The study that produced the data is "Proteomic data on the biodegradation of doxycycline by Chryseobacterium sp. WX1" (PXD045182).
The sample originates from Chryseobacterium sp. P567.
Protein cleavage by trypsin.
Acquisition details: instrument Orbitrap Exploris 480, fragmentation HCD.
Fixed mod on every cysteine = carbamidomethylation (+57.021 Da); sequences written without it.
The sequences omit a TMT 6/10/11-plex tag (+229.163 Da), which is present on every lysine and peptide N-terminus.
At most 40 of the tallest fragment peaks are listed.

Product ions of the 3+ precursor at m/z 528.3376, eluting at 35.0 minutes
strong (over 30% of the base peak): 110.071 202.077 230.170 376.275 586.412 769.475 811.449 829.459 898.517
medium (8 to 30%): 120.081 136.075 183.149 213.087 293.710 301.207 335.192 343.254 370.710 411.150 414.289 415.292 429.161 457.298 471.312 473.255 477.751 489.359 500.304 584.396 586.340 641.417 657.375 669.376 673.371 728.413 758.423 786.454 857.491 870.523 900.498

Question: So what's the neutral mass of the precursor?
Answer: The neutral mass is 1581.991 Da, from (m/z − 1.00728) × 3.

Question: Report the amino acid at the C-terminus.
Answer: Lysine (K)

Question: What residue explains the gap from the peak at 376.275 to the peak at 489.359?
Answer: The residue matching the gap of 113.084 is leucine or isoleucine (L/I), residue mass 113.084.

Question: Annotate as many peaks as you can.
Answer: 230.170 = whole tag; 293.710 = y3 2+; 343.254 = b1; 376.275 = y1; 471.312 = b2; 489.359 = y2; 500.304 = y7 2+; 584.396 = b3; 586.412 = y3; 641.417 = b4; 769.475 = b5; 870.523 = a6; 898.517 = b6

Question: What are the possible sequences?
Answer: IQLGQEVPIK - near certain

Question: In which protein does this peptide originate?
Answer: RND transporter (AOB46_13460, A0A0N0ZU28, Chryseobacterium indologenes), residues 215 to 224 (shared; other genes: 3).

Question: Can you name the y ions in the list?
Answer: y1, y2, y3 and y7.

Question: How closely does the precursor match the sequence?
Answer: The expected m/z is 528.3359, making the error +3.2 ppm.